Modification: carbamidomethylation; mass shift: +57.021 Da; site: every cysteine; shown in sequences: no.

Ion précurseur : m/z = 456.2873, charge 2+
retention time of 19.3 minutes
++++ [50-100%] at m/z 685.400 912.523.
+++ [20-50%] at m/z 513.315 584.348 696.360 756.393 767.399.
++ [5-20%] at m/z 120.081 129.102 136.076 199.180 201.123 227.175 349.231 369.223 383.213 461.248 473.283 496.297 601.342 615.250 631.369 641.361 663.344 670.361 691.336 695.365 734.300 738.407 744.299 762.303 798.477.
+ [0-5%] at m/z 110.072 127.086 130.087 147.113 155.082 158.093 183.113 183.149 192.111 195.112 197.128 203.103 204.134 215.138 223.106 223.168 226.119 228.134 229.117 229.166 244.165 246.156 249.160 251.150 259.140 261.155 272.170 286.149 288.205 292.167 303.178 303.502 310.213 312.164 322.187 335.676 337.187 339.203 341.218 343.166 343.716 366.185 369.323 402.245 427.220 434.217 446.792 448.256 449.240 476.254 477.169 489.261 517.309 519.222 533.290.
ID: LLTAGPIAR (very high)
Elemental formula: C41H74N12O11; Monoisotopic mass: 910.5600 Da; Precursor error: +0.1 ppm; Share of listed intensity explained: 29%; Bonds covered: 5 of 8; Source protein: CAAX prenyl protease 2/Lysostaphin resistance protein A-like domain-containing protein (CHLRE_06g310050v5, A0A2K3DRL1); Position in protein: 171-179; Neutral mass: 910.560 Da; Stretches of unproven order: G5-I7, A8-R9
Labelled peaks:
* 158.093 = y1-NH3
* 199.180 = a2
* 226.119 = int. AGP
* 227.175 = b2
* 246.156 = y2
* 310.213 = b3-H2O
* 339.203 = int. AGPI
* 513.315 = y5
* 584.348 = y6
* 685.400 = y7
* 798.477 = y8

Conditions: Species of origin: Chlamydomonas reinhardtii. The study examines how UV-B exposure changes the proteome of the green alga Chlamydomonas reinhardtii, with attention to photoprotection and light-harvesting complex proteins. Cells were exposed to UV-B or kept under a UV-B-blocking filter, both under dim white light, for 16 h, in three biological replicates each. The sample: material: cells, membrane-enriched pellet; treatment: control (UV-B blocked); time: 16 h; medium: High Salt Medium. Peptides were produced with trypsin as the protease. Which instrument? Q Exactive HF.